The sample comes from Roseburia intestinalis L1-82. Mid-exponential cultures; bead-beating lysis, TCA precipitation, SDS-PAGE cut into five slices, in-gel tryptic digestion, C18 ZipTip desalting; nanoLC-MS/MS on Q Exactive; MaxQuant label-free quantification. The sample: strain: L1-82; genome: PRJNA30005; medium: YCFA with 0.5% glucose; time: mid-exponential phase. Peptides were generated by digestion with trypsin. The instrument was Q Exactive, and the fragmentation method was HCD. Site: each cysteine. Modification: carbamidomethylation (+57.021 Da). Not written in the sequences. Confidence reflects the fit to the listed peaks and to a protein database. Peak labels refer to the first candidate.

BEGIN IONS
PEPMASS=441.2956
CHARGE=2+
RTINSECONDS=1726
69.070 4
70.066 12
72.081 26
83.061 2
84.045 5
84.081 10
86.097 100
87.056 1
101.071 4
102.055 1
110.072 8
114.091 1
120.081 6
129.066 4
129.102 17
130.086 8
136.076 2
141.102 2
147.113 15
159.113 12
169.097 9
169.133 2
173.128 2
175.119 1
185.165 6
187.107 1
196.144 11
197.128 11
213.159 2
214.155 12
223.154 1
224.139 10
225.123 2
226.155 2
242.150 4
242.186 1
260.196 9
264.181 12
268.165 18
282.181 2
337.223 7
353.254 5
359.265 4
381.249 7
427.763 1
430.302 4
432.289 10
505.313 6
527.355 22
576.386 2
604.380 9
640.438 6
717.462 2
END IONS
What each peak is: {"Imm-L/I": 86.097, "Imm-V": 72.081, "y5": 527.355, "PAV internal": 268.165, "y1-H2O": 129.102, "y1": 147.113, "Imm-P": 70.066, "a2": 214.155, "y5²⁺": 264.181, "b2-H2O": 224.139, "Imm-K-NH3": 84.081, "prec-H2O²⁺": 432.289, "PA internal": 169.097, "y2": 260.196, "b6-H2O": 604.380, "y1-NH3": 130.086, "b3-H2O": 337.223, "IPAV internal": 381.249, "y6": 640.438, "b5-H2O": 505.313, "VI-CO internal": 185.165, "Imm-Q-NH3": 84.045, "a1": 101.071, "y4": 430.302, "y3": 359.265, "b2": 242.150, "b7-H2O": 717.462, "VI internal": 213.159, "PA-CO internal": 141.102, "IPA internal": 282.181, "b2-NH3": 225.123, "y2-H2O": 242.186}
Best candidate: QIIPAVIK, 0.99
Modified residues: none
Formula: C42H76N10O10
Monoisotopic mass: 880.5746 Da
Error: +2.3 ppm
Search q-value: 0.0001
Protein: Glutamate--ammonia ligase, catalytic domain protein (glnA, C7G5D7)
Protein positions: 596-603
Protein's organism: Roseburia intestinalis
Neutral mass: 880.577 Da
Residues whose order the peaks leave open: Q1-I2